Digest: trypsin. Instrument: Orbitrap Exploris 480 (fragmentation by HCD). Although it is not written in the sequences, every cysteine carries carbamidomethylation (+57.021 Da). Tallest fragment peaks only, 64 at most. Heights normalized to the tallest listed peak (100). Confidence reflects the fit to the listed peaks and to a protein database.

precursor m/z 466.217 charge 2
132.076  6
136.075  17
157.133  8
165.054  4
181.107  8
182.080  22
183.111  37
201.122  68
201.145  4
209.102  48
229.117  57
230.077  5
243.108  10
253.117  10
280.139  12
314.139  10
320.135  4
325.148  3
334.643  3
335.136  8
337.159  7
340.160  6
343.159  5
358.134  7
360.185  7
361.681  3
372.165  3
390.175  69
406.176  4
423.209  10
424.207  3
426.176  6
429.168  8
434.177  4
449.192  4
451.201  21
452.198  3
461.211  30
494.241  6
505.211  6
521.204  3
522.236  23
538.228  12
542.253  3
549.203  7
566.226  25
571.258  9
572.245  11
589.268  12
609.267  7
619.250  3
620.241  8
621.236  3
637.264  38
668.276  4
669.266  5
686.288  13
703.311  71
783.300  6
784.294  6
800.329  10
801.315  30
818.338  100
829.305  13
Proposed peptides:
1. LDNQAHAY (99%)
Share of listed intensity explained: 68%
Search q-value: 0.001
Neutral mass: 930.419 Da
Termini: one end was not made by the enzyme
Residues whose order the peaks leave open: none
Annotated peaks: 182.080 (y1); 253.117 (y2); 390.175 (y3); 461.211 (y4); 589.268 (y5); 703.311 (y6); 818.338 (y7); 229.117 (b2); 343.159 (b3); 542.253 (b5); 340.160 (b6++); 372.165 (y3-H2O); 572.245 (y5-NH3); 686.288 (y6-NH3); 800.329 (y7-H2O); 801.315 (y7-NH3); 325.148 (b3-H2O); 201.122 (a2); 181.107 (int. AH-CO); 209.102 (int. AH); 230.077 (int. DN); 243.108 (int. NQ); 280.139 (int. AHA); 337.159 (int. QAH); 358.134 (int. DNQ); 429.168 (int. DNQA); 451.201 (int. NQAH); 136.075 (immonium Y)